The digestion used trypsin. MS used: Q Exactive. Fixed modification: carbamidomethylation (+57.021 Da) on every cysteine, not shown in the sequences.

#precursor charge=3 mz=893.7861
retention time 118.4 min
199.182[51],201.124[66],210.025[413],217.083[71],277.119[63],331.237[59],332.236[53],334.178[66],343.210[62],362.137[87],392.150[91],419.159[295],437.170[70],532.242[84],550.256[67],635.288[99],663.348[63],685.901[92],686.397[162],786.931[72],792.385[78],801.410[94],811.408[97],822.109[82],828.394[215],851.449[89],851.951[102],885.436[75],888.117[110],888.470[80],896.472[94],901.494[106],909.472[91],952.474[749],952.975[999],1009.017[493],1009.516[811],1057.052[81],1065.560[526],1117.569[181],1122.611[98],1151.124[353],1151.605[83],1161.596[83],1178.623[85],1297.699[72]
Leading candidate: ESYGLLISDESDKLLDQDEVVRR (confidence 0.90)
Modifications: none | Elemental formula: C114H187N31O43 | Calculated monoisotopic mass: 2678.3399 Da | Precursor mass error: -1.3 ppm | Bond coverage: 9 of 22 | Precursor neutral mass: 2678.336 Da
Matched peaks:
- 952.98: y16^2+ isotope
- 1009.52: y17^2+ isotope
- 952.47: y16^2+
- 1065.56: y18^2+
- 1009.02: y17^2+
- 419.16: b4-H2O
- 888.12: precursor-NH3^3+
- 901.49: y7
- 851.95: y14^2+ isotope
- 685.90: y11^2+
- 851.45: y14^2+
- 362.14: b3-H2O
- 532.24: b5-H2O
- 1057.05: y18-NH3^2+
- 786.93: y13^2+
- 217.08: b2
- 437.17: b4
- 550.26: b5
- 334.18: internal YGL
- 663.35: b6